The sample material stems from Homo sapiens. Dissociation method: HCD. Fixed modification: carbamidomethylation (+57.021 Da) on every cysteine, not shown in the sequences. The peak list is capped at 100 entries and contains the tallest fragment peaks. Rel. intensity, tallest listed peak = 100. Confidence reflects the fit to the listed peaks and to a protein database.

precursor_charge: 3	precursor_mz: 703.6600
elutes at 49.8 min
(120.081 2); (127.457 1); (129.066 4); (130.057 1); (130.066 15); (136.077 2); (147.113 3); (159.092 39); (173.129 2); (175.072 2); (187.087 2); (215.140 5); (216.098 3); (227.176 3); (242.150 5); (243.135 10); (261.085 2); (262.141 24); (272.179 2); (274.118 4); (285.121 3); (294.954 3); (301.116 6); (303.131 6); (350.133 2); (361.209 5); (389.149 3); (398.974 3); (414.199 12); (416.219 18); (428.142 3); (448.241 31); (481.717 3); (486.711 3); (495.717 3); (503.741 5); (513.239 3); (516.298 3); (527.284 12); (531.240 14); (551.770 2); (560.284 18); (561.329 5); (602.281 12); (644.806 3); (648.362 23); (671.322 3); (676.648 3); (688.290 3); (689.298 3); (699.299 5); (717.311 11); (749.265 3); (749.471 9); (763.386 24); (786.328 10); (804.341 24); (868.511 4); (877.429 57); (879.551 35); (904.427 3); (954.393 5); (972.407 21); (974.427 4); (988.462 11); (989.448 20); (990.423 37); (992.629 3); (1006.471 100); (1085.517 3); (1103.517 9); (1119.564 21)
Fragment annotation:
y(1): 147.113
y(2): 262.141
y(3): 361.209
y(4): 448.241
y(5): 561.329
y(6): 648.362
y(7): 763.386
y(8): 877.429
y(9): 1006.471
y(9)++: 503.741
y(10): 1119.564
y(10)++: 560.284
b(2): 175.072
b(3): 303.131
b(4): 416.219
b(5): 531.240
b(6): 602.281
b(7): 717.311
b(8): 804.341
b(9): 990.423
b(10): 1103.517
y(9)-H2O: 988.462
y(9)-NH3: 989.448
y(10)-NH3++: 551.770
y(11)-NH3++: 644.806
b(3)-H2O: 285.121
b(5)-H2O: 513.239
b(7)-H2O: 699.299
b(8)-H2O: 786.328
b(9)-H2O: 972.407
int. IE-CO: 215.140
int. SQ: 216.098
int. QL: 242.150
int. IE: 243.135
int. SW: 274.118
int. DSW: 389.149
immonium W: 159.092
First choice: SSQLDADSWIENDSLSVDK - 99%
Modifications: none; Calculated monoisotopic mass: 2107.9546 Da; Precursor mass error: +1.7 ppm; Backbone bonds with an ion: 17 of 18; From protein: Trafficking protein particle complex subunit 10 (TRAPPC10, P48553); Protein positions: 1175-1193; Protein's organism: Homo sapiens; Neutral mass: 2107.958 Da; Residues whose order the peaks leave open: none